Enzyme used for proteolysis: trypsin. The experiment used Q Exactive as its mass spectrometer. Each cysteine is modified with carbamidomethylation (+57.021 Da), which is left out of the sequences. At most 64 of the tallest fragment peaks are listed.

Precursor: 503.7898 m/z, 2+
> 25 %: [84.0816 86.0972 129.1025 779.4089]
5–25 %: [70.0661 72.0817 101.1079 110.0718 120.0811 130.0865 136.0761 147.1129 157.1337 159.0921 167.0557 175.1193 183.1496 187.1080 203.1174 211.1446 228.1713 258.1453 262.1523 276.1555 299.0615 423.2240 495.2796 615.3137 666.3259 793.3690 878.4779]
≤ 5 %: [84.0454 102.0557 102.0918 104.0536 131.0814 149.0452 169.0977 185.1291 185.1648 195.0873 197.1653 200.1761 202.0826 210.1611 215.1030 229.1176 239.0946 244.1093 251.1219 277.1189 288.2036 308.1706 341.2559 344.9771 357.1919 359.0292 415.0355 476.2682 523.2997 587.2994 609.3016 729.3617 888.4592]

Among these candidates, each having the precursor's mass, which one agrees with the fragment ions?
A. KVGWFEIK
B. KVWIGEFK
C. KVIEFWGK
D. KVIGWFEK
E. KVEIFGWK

The answer is D. Tally of matched b and y ions: 4 for A, 5 for B, 6 for C, 9 for D and 4 for E.

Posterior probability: 0.99
Marked peaks: immonium V = 72.0817, immonium E-H2O = 84.0454, immonium K-NH3 = 84.0816, immonium L/I = 86.0972, a1 = 101.1079, immonium E = 102.0557, immonium F = 120.0811, y1-H2O = 129.1025, y1-NH3 = 130.0865, y1 = 147.1129, immonium W = 159.0921, a2 = 200.1761, b2-H2O = 210.1611, b2-NH3 = 211.1446, b2 = 228.1713, y2-H2O = 258.1453, y2 = 276.1555, b3 = 341.2559, IGW internal = 357.1919, y3 = 423.2240, precursor-NH3^2+ = 495.2796, y4 = 609.3016, y5 = 666.3259, y6 = 779.4089, y7 = 878.4779